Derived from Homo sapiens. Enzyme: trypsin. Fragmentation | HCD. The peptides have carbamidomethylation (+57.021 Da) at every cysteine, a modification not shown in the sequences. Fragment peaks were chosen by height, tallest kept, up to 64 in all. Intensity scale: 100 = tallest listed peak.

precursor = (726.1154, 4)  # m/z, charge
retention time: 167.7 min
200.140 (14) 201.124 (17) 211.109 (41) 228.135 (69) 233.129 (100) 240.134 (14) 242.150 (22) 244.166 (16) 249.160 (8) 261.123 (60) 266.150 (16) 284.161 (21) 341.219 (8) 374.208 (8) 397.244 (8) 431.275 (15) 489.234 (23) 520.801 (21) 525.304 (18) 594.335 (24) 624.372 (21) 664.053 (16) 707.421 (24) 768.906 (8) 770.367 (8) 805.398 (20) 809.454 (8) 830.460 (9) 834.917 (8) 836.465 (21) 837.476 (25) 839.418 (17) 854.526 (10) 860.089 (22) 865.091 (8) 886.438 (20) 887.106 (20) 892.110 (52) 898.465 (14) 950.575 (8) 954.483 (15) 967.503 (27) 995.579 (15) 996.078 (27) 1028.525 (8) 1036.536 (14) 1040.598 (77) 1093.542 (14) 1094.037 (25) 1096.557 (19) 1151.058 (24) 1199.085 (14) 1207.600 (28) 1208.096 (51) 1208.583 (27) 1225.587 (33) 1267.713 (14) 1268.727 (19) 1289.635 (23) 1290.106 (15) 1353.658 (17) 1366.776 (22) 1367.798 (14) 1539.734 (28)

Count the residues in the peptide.
22 residues long.

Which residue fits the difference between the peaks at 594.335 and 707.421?
The gap comes to 113.086. The residue that fits is leucine or isoleucine (L/I), residue mass 113.084.

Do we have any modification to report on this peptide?
No, there is none to report.

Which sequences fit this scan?
VQPYLDDFQKKWQEEMELYRQK
Match confidence: 0.99

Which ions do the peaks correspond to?
* 200.140 = a2
* 211.109 = b2-NH3
* 228.135 = b2
* 374.208 = int PYL
* 431.275 = y3
* 489.234 = int PYLD
* 594.335 = y4
* 707.421 = y5
* 770.367 = y11++
* 805.398 = y18+++
* 836.465 = y6
* 892.110 = y20+++
* 898.465 = y13++
* 967.503 = y7
* 1093.542 = y16++
* 1094.037 = y16++ isotope
* 1096.557 = y8
* 1151.058 = y17++
* 1199.085 = y18-NH3++
* 1207.600 = y18++
* 1208.096 = y18++ isotope
* 1208.583 = y9-NH3
* 1225.587 = y9
* 1353.658 = y10
* 1539.734 = y11

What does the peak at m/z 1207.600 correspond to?
m/z 1207.600 corresponds to y18++, i.e. the last 18 residues (LDDFQKKWQEEMELYRQK), charge 2+.

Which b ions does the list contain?
b2.

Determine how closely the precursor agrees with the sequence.
m/z (calc) = 726.1115; error = +5.4 ppm.

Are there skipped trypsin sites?
It contains 3, located after K10, K11 and R20.